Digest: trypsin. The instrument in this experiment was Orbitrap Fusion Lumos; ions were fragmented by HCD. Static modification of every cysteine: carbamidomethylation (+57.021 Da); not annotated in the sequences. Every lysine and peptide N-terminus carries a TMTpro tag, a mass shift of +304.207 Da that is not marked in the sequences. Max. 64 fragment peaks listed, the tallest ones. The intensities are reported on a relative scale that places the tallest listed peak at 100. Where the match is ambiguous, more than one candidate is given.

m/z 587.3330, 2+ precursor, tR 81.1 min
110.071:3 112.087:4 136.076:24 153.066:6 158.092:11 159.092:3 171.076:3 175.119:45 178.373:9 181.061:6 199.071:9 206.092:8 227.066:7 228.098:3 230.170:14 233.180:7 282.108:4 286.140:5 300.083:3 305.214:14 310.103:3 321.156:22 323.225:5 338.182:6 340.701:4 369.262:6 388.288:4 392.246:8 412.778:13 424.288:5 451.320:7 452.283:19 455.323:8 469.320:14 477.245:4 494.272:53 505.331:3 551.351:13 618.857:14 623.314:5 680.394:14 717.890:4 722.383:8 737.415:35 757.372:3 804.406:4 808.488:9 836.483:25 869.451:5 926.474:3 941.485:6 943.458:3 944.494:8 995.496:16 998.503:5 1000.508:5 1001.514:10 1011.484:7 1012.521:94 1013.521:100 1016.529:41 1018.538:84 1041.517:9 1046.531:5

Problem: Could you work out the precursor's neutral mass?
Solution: 1172.651 Da; that is (m/z − 1.00728) times 2.

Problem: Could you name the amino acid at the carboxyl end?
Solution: Residue: arginine (R).

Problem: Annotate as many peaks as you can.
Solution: [(175.119, "y1 +R"), (338.182, "y2 +Y"), (494.272, "y4 +GV"), (623.314, "y5 +E"), (722.383, "y6 +V"), (452.283, "b1 +F"), (551.351, "b2 +V"), (680.394, "b3 +E"), (737.415, "b4 +G"), (836.483, "b5 +V"), (158.092, "y1-NH3"), (321.156, "y2-NH3"), (477.245, "y4-NH3"), (424.288, "a1"), (808.488, "a5"), (286.140, "int. VEG"), (112.087, "imm R-NH3"), (136.076, "imm Y"), (305.214, "whole tag")]

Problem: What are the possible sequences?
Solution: FVEGVYR 0.99

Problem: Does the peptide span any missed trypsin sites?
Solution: The peptide contains none.

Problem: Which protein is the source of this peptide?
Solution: Transthyretin (Ttr, P07309), residues 84 to 90.